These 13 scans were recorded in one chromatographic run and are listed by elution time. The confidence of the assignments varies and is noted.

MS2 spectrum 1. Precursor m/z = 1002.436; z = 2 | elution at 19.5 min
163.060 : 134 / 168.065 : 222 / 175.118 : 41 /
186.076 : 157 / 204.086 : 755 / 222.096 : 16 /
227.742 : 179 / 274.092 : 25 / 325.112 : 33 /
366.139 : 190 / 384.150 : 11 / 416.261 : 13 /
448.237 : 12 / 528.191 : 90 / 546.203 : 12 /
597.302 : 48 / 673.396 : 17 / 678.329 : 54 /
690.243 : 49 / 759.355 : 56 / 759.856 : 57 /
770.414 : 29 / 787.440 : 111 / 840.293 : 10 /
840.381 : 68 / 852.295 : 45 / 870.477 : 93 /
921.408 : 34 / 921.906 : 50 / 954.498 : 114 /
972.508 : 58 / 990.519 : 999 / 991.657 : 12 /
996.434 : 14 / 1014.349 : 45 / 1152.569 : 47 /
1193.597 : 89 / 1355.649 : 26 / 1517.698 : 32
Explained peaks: 175.118 is y1; 416.261 is y3; 673.396 is y6; 168.065 is ox HexNAc-2H2O; 186.076 is ox HexNAc-H2O; 204.086 is ox HexNAc; 366.139 is ox HexHexNAc; 528.191 is ox Hex2HexNAc; 597.302 is Y2²⁺; 678.329 is Y3²⁺; 759.355 is Y4²⁺; 787.440 is Y0; 840.381 is Y5²⁺; 990.519 is Y1; 1193.597 is Y2; 1355.649 is Y3; 1517.698 is Y4; 759.856 is Y4²⁺+i
Assignment: N[Glycan:HexNAc2Hex5]GSLQIR 0.90

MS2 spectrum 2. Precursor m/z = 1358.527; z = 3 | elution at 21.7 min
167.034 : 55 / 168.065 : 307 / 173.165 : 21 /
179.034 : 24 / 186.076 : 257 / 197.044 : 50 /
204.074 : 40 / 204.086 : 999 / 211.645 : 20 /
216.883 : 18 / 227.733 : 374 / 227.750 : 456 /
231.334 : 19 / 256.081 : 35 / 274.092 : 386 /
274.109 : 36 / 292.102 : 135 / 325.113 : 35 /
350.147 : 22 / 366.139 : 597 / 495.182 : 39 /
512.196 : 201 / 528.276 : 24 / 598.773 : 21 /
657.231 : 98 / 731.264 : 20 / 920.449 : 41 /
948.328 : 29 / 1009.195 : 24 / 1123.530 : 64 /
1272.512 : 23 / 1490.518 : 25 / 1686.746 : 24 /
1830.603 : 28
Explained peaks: no assignments
Assignment: unknown

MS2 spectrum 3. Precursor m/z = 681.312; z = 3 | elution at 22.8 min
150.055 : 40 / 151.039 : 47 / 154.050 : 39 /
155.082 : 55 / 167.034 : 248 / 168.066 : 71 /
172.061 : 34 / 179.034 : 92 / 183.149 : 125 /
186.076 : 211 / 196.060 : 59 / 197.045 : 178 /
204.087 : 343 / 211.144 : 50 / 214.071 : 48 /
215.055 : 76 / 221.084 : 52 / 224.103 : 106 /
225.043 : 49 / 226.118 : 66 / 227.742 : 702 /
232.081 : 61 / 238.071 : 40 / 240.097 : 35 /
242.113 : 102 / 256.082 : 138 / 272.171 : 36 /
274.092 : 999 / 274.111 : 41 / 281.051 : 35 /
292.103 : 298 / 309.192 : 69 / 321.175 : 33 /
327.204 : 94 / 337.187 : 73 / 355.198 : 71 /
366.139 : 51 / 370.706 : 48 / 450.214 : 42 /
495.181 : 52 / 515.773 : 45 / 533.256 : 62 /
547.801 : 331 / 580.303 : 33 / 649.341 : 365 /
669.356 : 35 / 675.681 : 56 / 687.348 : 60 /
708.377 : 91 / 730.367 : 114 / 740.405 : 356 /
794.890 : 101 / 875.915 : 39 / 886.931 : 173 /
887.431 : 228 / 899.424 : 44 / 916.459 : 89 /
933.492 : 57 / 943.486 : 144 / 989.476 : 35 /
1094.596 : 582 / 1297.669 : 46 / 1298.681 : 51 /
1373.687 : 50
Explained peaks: 272.171 is y2; 740.405 is y7; 370.706 is y7²⁺; 155.082 is b2; 242.113 is b3; 355.198 is b4; 224.103 is b3-H2O; 337.187 is b4-H2O; 327.204 is a4; 168.066 is ox HexNAc-2H2O; 186.076 is ox HexNAc-H2O; 204.087 is ox HexNAc; 274.092 is ox NeuAc-H2O; 292.103 is ox NeuAc; 366.139 is ox HexHexNAc; 547.801 is Y0²⁺; 649.341 is Y1²⁺; 1094.596 is Y0; 1297.669 is Y1; 183.149 is LP-CO internal; 211.144 is LP internal; 1298.681 is Y1+i
Assignment: GPSLPATQAPR with O-linked sugar of composition HexNAc1Hex1NeuAc2 (+947.323 Da); the site is not settled 0.90

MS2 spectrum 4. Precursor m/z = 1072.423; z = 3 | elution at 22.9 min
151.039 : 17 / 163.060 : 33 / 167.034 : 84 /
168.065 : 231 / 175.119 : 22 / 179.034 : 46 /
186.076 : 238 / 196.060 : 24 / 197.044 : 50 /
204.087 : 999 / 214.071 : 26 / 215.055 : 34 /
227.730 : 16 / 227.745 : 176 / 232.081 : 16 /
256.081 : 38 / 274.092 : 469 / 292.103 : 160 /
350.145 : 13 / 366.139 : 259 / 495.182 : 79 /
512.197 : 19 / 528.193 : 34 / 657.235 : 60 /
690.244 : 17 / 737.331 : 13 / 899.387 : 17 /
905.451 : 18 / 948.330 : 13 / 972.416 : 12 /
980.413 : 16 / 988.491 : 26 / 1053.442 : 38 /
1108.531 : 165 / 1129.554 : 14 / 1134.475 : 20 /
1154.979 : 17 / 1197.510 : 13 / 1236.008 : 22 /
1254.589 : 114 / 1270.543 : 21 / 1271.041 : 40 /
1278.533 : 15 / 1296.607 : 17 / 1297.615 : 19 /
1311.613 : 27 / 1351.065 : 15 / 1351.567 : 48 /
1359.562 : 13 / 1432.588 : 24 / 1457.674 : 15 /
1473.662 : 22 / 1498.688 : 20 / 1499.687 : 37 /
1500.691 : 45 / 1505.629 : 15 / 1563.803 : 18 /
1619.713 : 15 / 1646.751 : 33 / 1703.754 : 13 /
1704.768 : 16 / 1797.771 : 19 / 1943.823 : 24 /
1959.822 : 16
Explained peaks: no assignments
Assignment: none found

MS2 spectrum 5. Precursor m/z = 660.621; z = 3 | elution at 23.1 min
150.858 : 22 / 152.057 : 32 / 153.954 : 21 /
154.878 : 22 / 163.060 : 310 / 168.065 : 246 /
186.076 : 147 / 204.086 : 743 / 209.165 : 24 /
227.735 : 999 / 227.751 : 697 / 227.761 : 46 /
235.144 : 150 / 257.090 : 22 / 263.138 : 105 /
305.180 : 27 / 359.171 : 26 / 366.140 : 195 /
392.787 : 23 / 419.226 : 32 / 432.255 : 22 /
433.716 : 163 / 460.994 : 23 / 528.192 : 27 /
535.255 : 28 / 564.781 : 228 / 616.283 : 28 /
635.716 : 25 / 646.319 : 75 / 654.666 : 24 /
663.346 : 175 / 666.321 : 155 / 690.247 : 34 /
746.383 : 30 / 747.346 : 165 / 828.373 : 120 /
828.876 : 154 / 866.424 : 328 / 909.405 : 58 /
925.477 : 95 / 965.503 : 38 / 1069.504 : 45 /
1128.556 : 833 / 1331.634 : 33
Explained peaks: 305.180 is y3; 419.226 is y4; 663.346 is y6; 263.138 is b2; 646.319 is y6-NH3; 235.144 is a2; 168.065 is ox HexNAc-2H2O; 186.076 is ox HexNAc-H2O; 204.086 is ox HexNAc; 366.140 is ox HexHexNAc; 528.192 is ox Hex2HexNAc; 564.781 is Y1²⁺; 666.321 is Y2²⁺; 747.346 is Y3²⁺; 828.373 is Y4²⁺; 909.405 is Y5²⁺; 925.477 is Y0; 1128.556 is Y1; 1331.634 is Y2; 359.171 is PFN internal; 828.876 is Y4²⁺+i
Assignment: YVPFN[Glycan:HexNAc2Hex4]GTK 0.90

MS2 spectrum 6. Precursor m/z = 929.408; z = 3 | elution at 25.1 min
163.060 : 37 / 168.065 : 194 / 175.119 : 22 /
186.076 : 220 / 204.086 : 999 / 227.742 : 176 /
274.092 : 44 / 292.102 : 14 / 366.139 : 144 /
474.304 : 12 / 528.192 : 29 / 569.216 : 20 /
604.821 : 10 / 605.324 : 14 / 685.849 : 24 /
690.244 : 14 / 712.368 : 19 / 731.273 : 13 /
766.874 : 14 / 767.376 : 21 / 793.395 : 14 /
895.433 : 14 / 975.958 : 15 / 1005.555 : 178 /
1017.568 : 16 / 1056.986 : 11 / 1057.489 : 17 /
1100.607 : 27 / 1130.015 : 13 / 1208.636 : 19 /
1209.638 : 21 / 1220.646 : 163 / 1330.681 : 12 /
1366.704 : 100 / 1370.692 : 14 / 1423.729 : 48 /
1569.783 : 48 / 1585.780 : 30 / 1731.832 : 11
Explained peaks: 175.119 is y1; 474.304 is y4; 168.065 is ox HexNAc-2H2O; 186.076 is ox HexNAc-H2O; 204.086 is ox HexNAc; 366.139 is ox HexHexNAc; 528.192 is ox Hex2HexNAc; 712.368 is Y2²⁺; 793.395 is Y3²⁺; 1017.568 is Y0; 1220.646 is Y1; 1366.704 is Y1+Fuc; 1423.729 is Y2; 1569.783 is Y2+Fuc; 1585.780 is Y3
Assignment: ANSTGILSVR carrying about 1769 Da of N-glycan of unsettled composition 0.90

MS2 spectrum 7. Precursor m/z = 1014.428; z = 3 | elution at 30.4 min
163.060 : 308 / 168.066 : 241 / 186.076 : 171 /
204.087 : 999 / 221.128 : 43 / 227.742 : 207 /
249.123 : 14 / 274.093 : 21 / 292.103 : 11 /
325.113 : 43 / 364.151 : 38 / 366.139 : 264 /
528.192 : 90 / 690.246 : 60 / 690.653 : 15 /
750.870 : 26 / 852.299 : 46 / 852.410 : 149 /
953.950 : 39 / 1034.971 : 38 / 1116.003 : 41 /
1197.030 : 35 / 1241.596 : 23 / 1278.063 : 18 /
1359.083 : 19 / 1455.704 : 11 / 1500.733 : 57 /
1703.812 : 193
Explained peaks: no assignments
Assignment: unassigned

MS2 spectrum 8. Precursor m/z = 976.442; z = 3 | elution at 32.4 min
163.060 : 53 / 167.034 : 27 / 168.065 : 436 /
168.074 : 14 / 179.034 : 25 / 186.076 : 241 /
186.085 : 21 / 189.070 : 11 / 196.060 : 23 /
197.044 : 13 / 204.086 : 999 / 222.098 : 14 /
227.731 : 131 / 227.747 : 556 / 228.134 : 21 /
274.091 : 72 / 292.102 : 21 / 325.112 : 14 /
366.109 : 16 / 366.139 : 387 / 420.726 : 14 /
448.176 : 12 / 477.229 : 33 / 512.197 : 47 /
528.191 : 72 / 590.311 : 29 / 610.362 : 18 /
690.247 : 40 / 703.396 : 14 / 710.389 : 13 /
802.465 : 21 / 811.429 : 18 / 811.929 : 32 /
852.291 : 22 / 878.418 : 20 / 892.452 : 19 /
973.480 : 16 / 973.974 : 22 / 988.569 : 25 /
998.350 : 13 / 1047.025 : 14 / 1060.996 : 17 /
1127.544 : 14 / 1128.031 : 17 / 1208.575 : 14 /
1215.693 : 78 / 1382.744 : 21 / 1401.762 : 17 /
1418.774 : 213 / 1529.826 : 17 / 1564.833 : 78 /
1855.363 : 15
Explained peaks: 477.229 is y5; 590.311 is y6; 703.396 is y7; 802.465 is y8; 988.569 is y10; 228.134 is b2; 168.065 is ox HexNAc-2H2O; 186.076 is ox HexNAc-H2O; 204.086 is ox HexNAc; 366.139 is ox HexHexNAc; 512.197 is ox HexHexNAcFuc; 528.191 is ox Hex2HexNAc; 811.429 is Y2²⁺; 892.452 is Y3²⁺; 973.480 is Y4²⁺; 1215.693 is Y0; 1418.774 is Y1; 1564.833 is Y1+Fuc; 811.929 is Y2²⁺+i; 973.974 is Y4²⁺+i
Assignment: NLSVVILGASDK, glycosylated (about 1712 Da of glycan, composition uncertain) 0.90

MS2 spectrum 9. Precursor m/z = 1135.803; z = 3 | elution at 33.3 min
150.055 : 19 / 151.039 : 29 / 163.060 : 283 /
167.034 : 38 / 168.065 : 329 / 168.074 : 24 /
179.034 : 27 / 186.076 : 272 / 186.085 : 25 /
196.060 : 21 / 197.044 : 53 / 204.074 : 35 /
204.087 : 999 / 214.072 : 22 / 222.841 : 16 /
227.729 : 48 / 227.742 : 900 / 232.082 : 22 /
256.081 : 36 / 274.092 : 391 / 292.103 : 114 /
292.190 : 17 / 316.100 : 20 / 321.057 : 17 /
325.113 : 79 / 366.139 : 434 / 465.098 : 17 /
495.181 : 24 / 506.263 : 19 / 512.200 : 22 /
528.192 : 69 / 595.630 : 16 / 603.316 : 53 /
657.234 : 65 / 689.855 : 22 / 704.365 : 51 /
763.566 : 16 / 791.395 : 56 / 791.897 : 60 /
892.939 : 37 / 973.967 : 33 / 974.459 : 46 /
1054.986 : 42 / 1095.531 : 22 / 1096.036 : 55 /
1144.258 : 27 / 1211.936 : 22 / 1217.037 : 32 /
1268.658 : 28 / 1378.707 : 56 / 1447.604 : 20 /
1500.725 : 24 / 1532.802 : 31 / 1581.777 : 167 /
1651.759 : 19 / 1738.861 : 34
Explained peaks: 506.263 is y4; 603.316 is y5; 704.365 is y6; 186.085 is b2; 168.074 is b2-H2O; 168.065 is ox HexNAc-2H2O; 186.076 is ox HexNAc-H2O; 204.087 is ox HexNAc; 366.139 is ox HexHexNAc; 528.192 is ox Hex2HexNAc; 595.630 is Y2³⁺; 689.855 is Y0²⁺; 791.395 is Y1²⁺; 892.939 is Y2²⁺; 973.967 is Y3²⁺; 1054.986 is Y4²⁺; 1378.707 is Y0; 1581.777 is Y1; 791.897 is Y1²⁺+i
Assignment: NATFQITPDMIK plus an N-glycan near 2027 Da; its composition is open 0.90

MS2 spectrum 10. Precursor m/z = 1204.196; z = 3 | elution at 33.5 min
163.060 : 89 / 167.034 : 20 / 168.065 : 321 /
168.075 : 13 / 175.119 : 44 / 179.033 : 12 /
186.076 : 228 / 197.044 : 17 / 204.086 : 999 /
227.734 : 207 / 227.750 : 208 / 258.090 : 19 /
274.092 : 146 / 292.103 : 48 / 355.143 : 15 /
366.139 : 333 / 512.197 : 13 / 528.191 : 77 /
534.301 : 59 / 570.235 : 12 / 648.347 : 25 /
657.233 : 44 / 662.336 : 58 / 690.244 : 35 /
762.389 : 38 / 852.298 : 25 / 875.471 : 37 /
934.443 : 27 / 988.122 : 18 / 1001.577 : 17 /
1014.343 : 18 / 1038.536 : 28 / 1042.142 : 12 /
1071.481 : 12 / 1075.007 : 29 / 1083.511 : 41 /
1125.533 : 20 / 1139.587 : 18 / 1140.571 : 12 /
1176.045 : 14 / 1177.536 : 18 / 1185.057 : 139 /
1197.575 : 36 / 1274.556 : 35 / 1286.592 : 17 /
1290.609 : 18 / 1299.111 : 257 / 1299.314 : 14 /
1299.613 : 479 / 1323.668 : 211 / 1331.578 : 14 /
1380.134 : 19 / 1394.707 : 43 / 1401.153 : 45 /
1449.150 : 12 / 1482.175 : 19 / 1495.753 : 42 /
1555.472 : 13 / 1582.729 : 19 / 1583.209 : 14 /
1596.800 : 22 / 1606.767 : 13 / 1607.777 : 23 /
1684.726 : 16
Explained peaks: 175.119 is y1; 534.301 is y4; 648.347 is y5; 762.389 is y6; 875.471 is y7; 1038.536 is y8; 1139.587 is y9; 1323.668 is y11; 662.336 is y11²⁺; 1394.707 is y12; 1495.753 is y13; 1596.800 is y14; 1083.511 is y19²⁺; 1071.481 is b10; 1075.007 is y19-NH3²⁺; 168.065 is ox HexNAc-2H2O; 186.076 is ox HexNAc-H2O; 204.086 is ox HexNAc; 366.139 is ox HexHexNAc; 528.191 is ox Hex2HexNAc; 988.122 is Y3³⁺; 1042.142 is Y4³⁺; 1197.575 is Y0²⁺; 1299.111 is Y1²⁺; 258.090 is PC[Carbamidomethyl] internal; 355.143 is PPC[Carbamidomethyl] internal; 570.235 is PPC[Carbamidomethyl]TN internal; 1299.613 is Y1²⁺+i
Assignment: LDPPC[Carbamidomethyl]TNTTAPSTYLNNPYVR with an N-glycan of about 1216 Da, composition not settled 0.90

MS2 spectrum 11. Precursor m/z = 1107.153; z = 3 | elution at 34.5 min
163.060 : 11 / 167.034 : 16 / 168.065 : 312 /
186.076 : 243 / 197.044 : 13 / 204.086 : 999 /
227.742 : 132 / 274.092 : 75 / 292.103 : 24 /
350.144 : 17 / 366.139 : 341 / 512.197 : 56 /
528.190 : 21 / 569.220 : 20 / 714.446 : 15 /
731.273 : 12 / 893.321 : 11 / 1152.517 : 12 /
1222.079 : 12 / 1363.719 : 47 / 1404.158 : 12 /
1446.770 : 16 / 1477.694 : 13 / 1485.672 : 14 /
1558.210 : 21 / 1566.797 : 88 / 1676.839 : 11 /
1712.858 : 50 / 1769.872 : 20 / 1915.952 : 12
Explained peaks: no assignments
Assignment: none found

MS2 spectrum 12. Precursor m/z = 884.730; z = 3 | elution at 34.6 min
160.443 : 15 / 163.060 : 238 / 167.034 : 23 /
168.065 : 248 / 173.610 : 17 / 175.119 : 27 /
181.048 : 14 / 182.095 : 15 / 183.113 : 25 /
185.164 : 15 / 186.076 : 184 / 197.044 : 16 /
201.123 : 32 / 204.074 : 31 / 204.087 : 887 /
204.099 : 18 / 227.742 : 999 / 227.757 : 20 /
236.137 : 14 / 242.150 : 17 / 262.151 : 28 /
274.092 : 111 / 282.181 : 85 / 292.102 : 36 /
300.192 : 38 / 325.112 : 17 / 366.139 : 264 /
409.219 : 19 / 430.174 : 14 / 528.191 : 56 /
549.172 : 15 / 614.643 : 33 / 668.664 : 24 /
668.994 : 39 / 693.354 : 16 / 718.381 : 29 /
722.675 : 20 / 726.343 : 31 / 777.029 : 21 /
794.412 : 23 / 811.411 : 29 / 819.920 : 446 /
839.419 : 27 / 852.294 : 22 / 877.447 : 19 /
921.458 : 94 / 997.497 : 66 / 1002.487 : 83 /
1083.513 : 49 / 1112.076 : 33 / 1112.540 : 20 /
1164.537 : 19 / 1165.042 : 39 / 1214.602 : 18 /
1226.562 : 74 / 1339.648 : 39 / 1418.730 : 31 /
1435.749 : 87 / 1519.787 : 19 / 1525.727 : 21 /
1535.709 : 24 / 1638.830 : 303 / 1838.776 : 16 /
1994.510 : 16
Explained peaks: 175.119 is y1; 262.151 is y2; 409.219 is y3; 794.412 is y7; 201.123 is b2; 300.192 is b3; 183.113 is b2-H2O; 282.181 is b3-H2O; 168.065 is ox HexNAc-2H2O; 186.076 is ox HexNAc-H2O; 204.087 is ox HexNAc; 366.139 is ox HexHexNAc; 528.191 is ox Hex2HexNAc; 614.643 is Y2³⁺; 668.664 is Y3³⁺; 718.381 is Y0²⁺; 722.675 is Y4³⁺; 819.920 is Y1²⁺; 921.458 is Y2²⁺; 1002.487 is Y3²⁺; 1083.513 is Y4²⁺; 1164.537 is Y5²⁺; 1435.749 is Y0; 1638.830 is Y1; 668.994 is Y3³⁺+i; 1165.042 is Y5²⁺+i
Assignment: ISVLNDGTLNFSR with an N-glycan of about 1216 Da, composition not settled 0.90

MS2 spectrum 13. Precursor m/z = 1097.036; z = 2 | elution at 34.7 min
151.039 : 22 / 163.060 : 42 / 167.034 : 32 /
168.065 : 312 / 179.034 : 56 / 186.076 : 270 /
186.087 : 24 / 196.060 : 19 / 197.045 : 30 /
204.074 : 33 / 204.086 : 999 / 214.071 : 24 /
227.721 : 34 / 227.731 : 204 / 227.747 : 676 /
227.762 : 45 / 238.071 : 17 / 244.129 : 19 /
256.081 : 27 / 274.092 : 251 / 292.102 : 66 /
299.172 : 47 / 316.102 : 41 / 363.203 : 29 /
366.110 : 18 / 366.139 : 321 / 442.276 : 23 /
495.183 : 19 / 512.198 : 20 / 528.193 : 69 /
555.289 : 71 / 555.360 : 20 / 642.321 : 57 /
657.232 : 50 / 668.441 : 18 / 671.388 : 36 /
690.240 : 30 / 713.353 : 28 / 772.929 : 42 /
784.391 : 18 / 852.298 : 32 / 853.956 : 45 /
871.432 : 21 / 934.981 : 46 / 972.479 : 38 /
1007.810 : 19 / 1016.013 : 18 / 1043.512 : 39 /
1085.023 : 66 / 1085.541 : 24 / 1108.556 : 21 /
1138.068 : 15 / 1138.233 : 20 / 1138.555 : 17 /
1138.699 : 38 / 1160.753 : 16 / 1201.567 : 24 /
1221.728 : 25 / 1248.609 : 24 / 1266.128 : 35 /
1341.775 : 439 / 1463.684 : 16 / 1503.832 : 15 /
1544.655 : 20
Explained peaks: 442.276 is y4; 555.360 is y5; 668.441 is y6; 186.087 is b2; 168.065 is ox HexNAc-2H2O; 186.076 is ox HexNAc-H2O; 204.086 is ox HexNAc; 366.139 is ox HexHexNAc; 528.193 is ox Hex2HexNAc; 671.388 is Y1²⁺; 772.929 is Y2²⁺; 853.956 is Y3²⁺; 934.981 is Y4²⁺; 1016.013 is Y5²⁺; 1138.699 is Y0; 1341.775 is Y1
Assignment: ANATLLLGPLR plus an N-glycan near 1054 Da; its composition is open 0.90

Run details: Digestion protease: trypsin. Spectra were acquired by HCD fragmentation.